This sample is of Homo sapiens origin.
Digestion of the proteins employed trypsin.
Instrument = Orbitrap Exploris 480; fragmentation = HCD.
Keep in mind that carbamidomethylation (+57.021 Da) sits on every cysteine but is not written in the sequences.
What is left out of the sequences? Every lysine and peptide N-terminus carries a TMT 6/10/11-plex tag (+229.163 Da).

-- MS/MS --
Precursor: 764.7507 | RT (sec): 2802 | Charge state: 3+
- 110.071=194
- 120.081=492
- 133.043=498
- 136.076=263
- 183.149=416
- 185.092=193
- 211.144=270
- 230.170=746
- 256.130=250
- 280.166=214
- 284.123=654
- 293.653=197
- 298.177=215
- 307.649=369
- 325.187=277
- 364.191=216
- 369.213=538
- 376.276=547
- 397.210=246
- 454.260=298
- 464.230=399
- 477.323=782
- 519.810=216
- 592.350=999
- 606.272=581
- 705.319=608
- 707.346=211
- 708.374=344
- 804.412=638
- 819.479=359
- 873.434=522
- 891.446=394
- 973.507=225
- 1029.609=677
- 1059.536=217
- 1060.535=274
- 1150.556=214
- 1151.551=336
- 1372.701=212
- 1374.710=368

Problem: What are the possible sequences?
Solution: SCEVVSVCLPLNLDTK [confident]

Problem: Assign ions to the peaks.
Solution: y(1) = 376.276, y(2) = 477.323, y(3) = 592.350, y(5) = 819.479, y(7) = 1029.609, b(3) = 606.272, b(5) = 804.412, b(6) = 891.446, b(8) = 1150.556, b(6)-H2O = 873.434, int PLN = 325.187, immonium C(cam) = 133.043, intact tag = 230.170